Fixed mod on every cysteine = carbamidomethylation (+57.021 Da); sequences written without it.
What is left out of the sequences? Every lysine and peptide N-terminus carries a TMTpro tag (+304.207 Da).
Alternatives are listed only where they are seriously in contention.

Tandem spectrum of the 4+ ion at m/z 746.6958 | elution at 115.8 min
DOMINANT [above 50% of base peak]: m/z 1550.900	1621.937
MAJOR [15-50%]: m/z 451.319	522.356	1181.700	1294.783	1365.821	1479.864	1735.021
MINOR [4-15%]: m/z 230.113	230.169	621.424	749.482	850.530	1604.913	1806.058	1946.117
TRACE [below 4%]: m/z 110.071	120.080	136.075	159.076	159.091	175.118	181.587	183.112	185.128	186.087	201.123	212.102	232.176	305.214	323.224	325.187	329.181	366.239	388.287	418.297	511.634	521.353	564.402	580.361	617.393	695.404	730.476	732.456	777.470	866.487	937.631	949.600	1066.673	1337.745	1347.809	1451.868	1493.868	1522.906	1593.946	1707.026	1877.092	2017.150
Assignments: 451.319 is y1, 522.356 is y2, 621.424 is y3, 749.482 is y4, 850.530 is y5, 949.600 is y6, 937.631 is b3, 1066.673 is b4, 1181.700 is b5, 1294.783 is b6, 1365.821 is b7, 1479.864 is b8, 1550.900 is b9, 1621.937 is b10, 1735.021 is b11, 1806.058 is b12, 1877.092 is b13, 732.456 is y4-NH3, 1347.809 is b7-H2O, 1604.913 is b10-NH3, 1946.117 is b14-H2O, 2017.150 is b15-H2O, 1451.868 is a8, 1522.906 is a9, 1593.946 is a10, 1707.026 is a11, 159.076 is int(AS), 183.112 is int(VT-H2O), 185.128 is int(IA), 186.087 is int(AN), 201.123 is int(VT), 212.102 is int(TQ-H2O), 230.113 is int(TQ), 329.181 is int(VTQ), 305.214 is intact tag
Ranking:
  SKLEDIANAALAASAVTQVAK, very high, 99%
PTMs: only the fixed ones | Calculated monoisotopic mass: 2982.7535 Da | Precursor error: +0.2 ppm | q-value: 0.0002 | Protein: Sec1 family domain-containing protein 1 (Scfd1, Q8BRF7) | Location: 122-142 | Measured neutral mass: 2982.754 Da

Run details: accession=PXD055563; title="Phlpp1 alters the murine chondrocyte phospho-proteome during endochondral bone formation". Derived from Mus musculus. Experimental condition: material: chondrocytes; extract: total protein (unenriched); fraction: 10. The sample was digested using trypsin. Tandem mass spectra were obtained on Orbitrap Fusion Lumos.